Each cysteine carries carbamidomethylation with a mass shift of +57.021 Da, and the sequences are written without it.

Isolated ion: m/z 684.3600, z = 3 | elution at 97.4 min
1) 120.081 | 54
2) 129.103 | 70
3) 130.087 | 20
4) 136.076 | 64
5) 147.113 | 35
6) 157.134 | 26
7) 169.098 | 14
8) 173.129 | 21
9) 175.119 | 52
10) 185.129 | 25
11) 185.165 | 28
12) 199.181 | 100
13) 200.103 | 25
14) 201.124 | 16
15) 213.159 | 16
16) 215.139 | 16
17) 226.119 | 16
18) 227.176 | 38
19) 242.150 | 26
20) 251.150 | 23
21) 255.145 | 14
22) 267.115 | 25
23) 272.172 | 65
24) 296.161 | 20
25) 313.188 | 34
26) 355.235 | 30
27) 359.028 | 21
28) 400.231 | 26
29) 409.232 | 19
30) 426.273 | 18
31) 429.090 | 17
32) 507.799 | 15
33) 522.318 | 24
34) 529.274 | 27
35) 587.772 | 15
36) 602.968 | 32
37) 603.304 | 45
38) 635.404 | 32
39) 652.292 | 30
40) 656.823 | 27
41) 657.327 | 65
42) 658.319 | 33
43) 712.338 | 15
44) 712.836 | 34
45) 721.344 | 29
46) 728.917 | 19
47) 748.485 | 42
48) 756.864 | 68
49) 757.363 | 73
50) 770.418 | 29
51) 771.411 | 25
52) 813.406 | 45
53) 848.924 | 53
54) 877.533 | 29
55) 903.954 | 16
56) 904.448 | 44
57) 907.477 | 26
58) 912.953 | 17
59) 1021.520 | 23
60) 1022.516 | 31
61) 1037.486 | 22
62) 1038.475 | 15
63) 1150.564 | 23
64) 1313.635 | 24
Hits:
1. LLQALAQYQ[+0.9840]NHLQEQPR, favoured, 65%
2. LLQALAQYQN[+0.9840]HLQEQPR, outside chance, 20%
3. LLQALAQ[+0.9840]YQNHLQEQPR, outside chance, 10%
The doubt is over which residue is modified.
Organism: Homo sapiens
Marked peaks (first sequence):
| m/z | ion |
|---|---|
| 136.076 | Imm-Y |
| 157.134 | AL-28 internal |
| 175.119 | y1 |
| 185.129 | AL internal |
| 199.181 | a2 |
| 200.103 | QA internal |
| 226.119 | QP internal |
| 227.176 | b2 |
| 242.150 | LQ internal |
| 251.150 | HL internal |
| 255.145 | y2-17 |
| 272.172 | y2 |
| 313.188 | LQA internal |
| 355.235 | b3 |
| 400.231 | y3 |
| 426.273 | b4 |
| 529.274 | y4 |
| 657.327 | y5 |
| 712.338 | y11-18^2+ |
| 712.836 | y11-17^2+ |
| 721.344 | y11^2+ |
| 756.864 | y12^2+ |
| 757.363 | y12^2+ isotope |
| 770.418 | y6 |
| 813.406 | y13^2+ |
| 848.924 | y14^2+ |
| 903.954 | y15-18^2+ |
| 904.448 | y15-17^2+ |
| 907.477 | y7 |
| 912.953 | y15^2+ |
| 1021.520 | y8 |
| 1150.564 | y9 |
| 1313.635 | y10 |

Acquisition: The sample was prepared from Homo sapiens. Sample details: run type: fraction series; strain: HEK293; material: cells; dose: 250 µg peptide; fraction: 06. The protease used was trypsin. The fragments were produced by HCD.